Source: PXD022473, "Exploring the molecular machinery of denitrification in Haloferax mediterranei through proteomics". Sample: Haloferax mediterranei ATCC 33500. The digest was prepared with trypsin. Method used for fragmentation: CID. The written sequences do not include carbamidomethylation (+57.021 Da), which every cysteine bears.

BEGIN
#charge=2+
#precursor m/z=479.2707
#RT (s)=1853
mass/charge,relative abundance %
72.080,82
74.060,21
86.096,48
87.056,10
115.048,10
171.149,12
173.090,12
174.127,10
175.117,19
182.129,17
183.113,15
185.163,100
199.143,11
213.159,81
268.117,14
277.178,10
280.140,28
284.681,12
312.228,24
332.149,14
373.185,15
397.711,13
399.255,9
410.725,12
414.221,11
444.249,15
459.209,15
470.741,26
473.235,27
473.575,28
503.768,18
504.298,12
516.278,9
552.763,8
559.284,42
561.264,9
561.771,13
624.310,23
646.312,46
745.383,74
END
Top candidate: LVVSPTADR, probability 95%
Modifications: none | Molecular formula: C41H72N12O14 | Theoretical neutral mass: 956.5291 Da | Precursor mass error: -2.3 ppm | Matched intensity: 63% | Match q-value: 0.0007 | Protein match: Adenosine deaminase (HFX_2758, I3R875) | Order not shown by the fragments: L1-V2, P5-D8
Assignments: imm(V) = 72.080; imm(T) = 74.060; imm(L/I) = 86.096; VV-CO internal = 171.149; TA internal = 173.090; y1 = 175.117; a2 = 185.163; VV internal = 199.143; b2 = 213.159; y5^2+ = 280.140; b3 = 312.228; b4 = 399.255; y8-NH3^2+ = 414.221; y5 = 559.284; y6 = 646.312; y7 = 745.383